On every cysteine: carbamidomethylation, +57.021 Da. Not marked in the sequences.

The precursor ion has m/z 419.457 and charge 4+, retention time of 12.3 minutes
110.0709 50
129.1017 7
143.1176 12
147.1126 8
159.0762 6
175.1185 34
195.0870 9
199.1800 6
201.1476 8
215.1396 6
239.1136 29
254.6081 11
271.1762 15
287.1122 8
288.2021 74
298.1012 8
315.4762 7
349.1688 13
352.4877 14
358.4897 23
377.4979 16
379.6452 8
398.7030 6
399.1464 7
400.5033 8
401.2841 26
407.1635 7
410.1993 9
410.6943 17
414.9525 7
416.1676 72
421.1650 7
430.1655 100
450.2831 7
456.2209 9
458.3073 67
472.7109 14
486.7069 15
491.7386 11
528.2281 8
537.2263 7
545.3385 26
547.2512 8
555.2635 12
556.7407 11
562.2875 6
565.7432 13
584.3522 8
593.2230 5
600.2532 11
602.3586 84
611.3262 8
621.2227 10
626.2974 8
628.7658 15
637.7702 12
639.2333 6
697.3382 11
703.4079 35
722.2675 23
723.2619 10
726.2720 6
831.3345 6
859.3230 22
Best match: THCHADHITGSGLLR (0.99)
Chemical formula: C69H111N25O22S; Monoisotopic mass: 1673.8056 Da; Bonds covered: 11 of 14; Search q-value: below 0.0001; Protein: Persulfide dioxygenase ETHE1, mitochondrial (ETHE1, O95571); Location: 78-92; Species: Homo sapiens; Precursor neutral mass: 1673.799 Da; Peptide ends: one end was not made by the enzyme
Peaks accounted for: immonium H 110.07, internal TG 159.08, y1 175.12, y3^2 201.15, internal IT 215.14, b2 239.11, y2-NH3 271.18, b7^3 287.11, y2 288.20, b9^3 358.49, b10^3 377.50, b3 399.15, y3 401.28, precursor-H2O^4 414.95, b7-H2O^2 421.17, b7^2 430.17, y4 458.31, b8^2 486.71, b9-H2O^2 528.23, b9^2 537.23, y5 545.34, b10-H2O^2 556.74, b10^2 565.74, y6-H2O 584.35, b11-H2O^2 600.25, y6 602.36, b12-H2O^2 628.77, b12^2 637.77, y7 703.41, b6 722.27, a7 831.33, b7 859.32

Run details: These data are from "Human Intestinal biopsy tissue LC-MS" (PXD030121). Organism: Homo sapiens. Sample conditions: material: colon biopsy tissue; clinical group: severe ulcerative colitis; treatment: none (no infliximab history). Peptides were generated by digestion with trypsin. Instrument: Orbitrap Exploris 480 (fragmentation by HCD).